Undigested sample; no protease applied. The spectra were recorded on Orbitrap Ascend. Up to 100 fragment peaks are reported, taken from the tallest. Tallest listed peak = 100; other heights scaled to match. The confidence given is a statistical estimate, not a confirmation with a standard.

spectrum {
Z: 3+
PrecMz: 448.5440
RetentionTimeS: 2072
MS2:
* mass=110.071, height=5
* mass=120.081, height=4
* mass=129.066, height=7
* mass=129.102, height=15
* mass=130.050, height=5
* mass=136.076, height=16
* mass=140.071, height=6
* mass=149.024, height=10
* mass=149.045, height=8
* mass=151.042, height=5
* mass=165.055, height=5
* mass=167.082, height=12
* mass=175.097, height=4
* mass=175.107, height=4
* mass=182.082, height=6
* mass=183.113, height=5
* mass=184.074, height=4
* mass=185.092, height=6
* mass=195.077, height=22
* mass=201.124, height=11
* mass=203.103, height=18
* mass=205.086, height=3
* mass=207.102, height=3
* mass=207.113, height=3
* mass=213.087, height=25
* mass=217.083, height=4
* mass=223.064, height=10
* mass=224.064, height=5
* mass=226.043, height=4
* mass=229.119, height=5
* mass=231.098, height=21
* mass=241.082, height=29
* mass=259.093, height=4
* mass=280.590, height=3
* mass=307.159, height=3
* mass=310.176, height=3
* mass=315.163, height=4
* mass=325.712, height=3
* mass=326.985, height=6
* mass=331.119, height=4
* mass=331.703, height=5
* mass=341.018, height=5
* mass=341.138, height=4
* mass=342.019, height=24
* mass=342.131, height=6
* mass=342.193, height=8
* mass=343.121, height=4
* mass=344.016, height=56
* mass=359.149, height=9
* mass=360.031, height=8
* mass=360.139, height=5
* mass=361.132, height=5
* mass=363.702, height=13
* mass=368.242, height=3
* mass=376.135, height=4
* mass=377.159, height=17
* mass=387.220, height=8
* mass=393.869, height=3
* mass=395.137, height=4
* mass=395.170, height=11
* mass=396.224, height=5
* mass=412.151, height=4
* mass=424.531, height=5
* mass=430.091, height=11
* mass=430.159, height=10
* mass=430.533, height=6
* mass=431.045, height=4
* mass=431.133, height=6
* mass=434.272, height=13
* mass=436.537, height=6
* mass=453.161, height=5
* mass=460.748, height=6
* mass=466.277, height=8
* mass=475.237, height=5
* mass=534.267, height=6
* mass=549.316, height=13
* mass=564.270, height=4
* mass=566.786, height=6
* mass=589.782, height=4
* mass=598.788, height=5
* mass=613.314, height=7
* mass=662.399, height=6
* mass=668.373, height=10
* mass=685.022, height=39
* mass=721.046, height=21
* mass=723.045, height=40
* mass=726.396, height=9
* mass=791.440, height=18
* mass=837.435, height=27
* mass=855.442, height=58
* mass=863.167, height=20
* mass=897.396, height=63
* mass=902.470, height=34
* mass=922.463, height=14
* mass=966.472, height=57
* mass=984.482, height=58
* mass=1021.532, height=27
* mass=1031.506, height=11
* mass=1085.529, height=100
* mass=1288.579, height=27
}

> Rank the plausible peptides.
EETEELM(ox)RKY
Confidence in the match: confident

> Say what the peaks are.
136.076: Imm-Y; 182.082: y1; 231.098: a2; 241.082: b2-H2O; 259.093: b2; 307.159: y4^2; 310.176: y2; 331.703: y5-CH4SO^2; 342.131: b3-H2O; 360.139: b3; 363.702: y5^2; 466.277: y3; 534.267: y8-H2O^2; 549.316: y4-CH4SO; 598.788: y9-H2O^2; 613.314: y4; 662.399: y5-CH4SO; 726.396: y5; 791.440: y6-CH4SO; 837.435: y6-H2O; 855.442: y6; 966.472: y7-H2O; 984.482: y7; 1021.532: y8-CH4SO; 1085.529: y8

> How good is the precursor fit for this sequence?
That is an error of +2.0 ppm, since the calculated m/z is 448.5431.

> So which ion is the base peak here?
m/z 1085.529 is y8: the last 8 residues (TEELMRKY), charge 1+.